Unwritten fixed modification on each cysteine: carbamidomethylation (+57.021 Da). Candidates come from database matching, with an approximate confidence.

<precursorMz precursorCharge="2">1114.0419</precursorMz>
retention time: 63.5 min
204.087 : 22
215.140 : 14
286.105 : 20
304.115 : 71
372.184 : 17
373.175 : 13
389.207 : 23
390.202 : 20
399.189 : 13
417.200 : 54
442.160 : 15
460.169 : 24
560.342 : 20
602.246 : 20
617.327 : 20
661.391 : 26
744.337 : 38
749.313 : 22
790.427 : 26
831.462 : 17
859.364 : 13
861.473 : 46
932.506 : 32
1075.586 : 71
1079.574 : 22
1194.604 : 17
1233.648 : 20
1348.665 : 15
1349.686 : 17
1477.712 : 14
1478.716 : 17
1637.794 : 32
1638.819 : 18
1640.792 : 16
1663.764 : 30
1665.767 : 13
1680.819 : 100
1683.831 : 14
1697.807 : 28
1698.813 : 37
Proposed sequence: TSDLIGYEDGTPFTLQVQDK
ID confidence: secure
Modifications: none
Formula: C98H151N23O36
Calculated monoisotopic mass: 2226.0692 Da
Bond coverage: 11 of 19
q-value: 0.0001
Stretches of unproven order: T1-D3, G10-T11, P12-F13, T14-L15, Q16-V17, Q18-K20
What each peak is: 390.202 -> y3, 617.327 -> y5, 831.462 -> y7, 1075.586 -> y9, 1233.648 -> y11, 1348.665 -> y12, 1477.712 -> y13, 1640.792 -> y14, 1697.807 -> y15, 304.115 -> b3, 417.200 -> b4, 372.184 -> y3-H2O, 373.175 -> y3-NH3, 286.105 -> b3-H2O, 399.189 -> b4-H2O, 389.207 -> a4, 1478.716 -> y13 M+1, 1698.813 -> y15 M+1

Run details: Digestion was done with trypsin. These are HCD spectra acquired on Q Exactive.